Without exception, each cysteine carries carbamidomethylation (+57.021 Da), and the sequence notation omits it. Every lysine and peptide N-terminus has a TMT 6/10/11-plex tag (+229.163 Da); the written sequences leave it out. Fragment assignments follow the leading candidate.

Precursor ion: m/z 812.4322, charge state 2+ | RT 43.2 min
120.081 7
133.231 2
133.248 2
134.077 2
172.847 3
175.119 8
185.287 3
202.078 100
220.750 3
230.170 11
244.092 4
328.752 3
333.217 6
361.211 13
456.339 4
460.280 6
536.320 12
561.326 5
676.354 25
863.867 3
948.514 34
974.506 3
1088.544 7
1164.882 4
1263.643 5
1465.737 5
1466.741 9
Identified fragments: 175.119 -> y1, 536.320 -> y4, 948.514 -> y8, 361.211 -> b1, 460.280 -> b2, 561.326 -> b3, 676.354 -> b4, 1088.544 -> b8, 333.217 -> a1, 120.081 -> imm. F, 230.170 -> tag ion
Peptide call: MVTDPISDFLTR 99%
Modified residues: only the fixed ones; Chemical formula: C69[13C]4H119N16[15N]O22S; Calculated monoisotopic mass: 1622.8541 Da; Precursor mass error: -2.6 ppm; Share of listed intensity explained: 46%; Cleavages seen: 6 of 11; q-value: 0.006

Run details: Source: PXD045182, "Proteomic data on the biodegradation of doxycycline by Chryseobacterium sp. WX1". Biological source: Chryseobacterium sp. P567. Recorded for this sample: strain: WX1; material: cells; time: 24 h; medium: doxycycline degradation medium. The peptides come from proteins digested with trypsin. Measured on Orbitrap Exploris 480 (HCD).